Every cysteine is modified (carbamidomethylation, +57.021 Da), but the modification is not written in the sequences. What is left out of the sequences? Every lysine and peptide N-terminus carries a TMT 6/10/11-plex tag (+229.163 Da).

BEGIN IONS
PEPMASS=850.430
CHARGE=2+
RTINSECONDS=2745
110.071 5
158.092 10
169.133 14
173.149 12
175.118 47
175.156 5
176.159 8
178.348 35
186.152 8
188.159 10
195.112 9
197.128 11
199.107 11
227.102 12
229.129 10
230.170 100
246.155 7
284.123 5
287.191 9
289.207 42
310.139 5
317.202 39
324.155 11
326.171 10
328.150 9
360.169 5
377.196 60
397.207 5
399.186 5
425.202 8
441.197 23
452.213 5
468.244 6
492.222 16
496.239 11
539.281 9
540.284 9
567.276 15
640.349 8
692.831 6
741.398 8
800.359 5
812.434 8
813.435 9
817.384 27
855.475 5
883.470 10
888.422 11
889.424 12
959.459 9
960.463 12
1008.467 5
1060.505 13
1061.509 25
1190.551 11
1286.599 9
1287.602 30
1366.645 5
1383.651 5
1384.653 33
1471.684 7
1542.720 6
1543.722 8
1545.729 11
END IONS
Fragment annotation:
158.092 → y1-NH3
175.118 → y1
229.129 → y2-NH3
230.170 → whole tag
246.155 → y2
289.207 → a1
310.139 → int PET-H2O
317.202 → b1
324.155 → int PPE
326.171 → int PVE
328.150 → int PET
360.169 → y3-NH3
377.196 → y3
397.207 → int APVE
399.186 → int PETA
425.202 → int PPET
441.197 → int PVED
492.222 → y4
496.239 → int PPETA
567.276 → int PPETAA
640.349 → b4
741.398 → b5
800.359 → y7-NH3
812.434 → b6
817.384 → y7
855.475 → a7
883.470 → b7
888.422 → y8
889.424 → y8 M+1
959.459 → y9
1060.505 → y10
1286.599 → y12
1383.651 → y13
Match: SPPETAAPVEDMAR
How sure: 99%
Modified residues: only the fixed ones
Elemental formula: C69[13C]4H119N18[15N]O25S
Theoretical neutral mass: 1698.8450 Da
Backbone bonds with an ion: 10 of 13
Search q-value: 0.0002
Residues whose order the peaks leave open: P3-E4, P8-E10

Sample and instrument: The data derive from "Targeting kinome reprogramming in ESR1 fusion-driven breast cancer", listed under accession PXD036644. Species listed for the study: Homo sapiens and Mus musculus. Cleavage enzyme: trypsin. MS2 spectra: HCD, acquired on LTQ Orbitrap.